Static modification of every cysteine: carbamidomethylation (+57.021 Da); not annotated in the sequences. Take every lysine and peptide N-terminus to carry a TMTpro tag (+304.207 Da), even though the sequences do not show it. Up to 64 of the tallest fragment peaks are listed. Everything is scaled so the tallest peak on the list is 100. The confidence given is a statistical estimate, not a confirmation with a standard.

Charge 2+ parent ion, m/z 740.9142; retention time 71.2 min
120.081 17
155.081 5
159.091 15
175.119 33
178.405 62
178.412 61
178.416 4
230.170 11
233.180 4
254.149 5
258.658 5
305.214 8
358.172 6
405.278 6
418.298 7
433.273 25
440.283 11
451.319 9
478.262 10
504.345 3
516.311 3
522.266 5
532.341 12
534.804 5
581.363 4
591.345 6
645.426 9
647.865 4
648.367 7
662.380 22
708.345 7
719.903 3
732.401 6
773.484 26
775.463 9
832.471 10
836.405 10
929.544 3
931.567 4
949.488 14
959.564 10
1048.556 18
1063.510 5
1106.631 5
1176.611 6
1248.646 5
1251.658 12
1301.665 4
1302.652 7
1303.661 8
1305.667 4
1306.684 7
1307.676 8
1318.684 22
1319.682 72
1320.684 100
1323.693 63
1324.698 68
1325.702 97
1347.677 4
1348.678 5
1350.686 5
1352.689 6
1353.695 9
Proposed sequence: QVLQWFAER (prob. 99%)
Modified residues: only the fixed ones; Molecular formula: C63[13C]7H106N16[15N]2O17; Monoisotopic mass: 1479.8159 Da; Precursor error: -1.4 ppm; Cleavages seen: 7 of 8; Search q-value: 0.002; Peptide ends: one end was not made by the enzyme; Order not fixed by the main ion series: A7-E8
Interpreted peaks: {"y1": 175.119, "y4": 522.266, "y5": 708.345, "y6": 836.405, "y7": 949.488, "y8": 1048.556, "b1": 433.273, "b2": 532.341, "b3": 645.426, "b4": 773.484, "b5": 959.564, "b6": 1106.631, "y3-NH3": 358.172, "a1": 405.278, "a2": 504.345, "a5": 931.567, "precursor-NH3++": 732.401, "imm F": 120.081, "imm W": 159.091, "cleaved tag": 305.214}

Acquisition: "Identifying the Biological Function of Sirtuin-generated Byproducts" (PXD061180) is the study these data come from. Sampled organism(s): Homo sapiens. The protein sample was treated with trypsin for digestion. These are HCD spectra acquired on Orbitrap Fusion Lumos.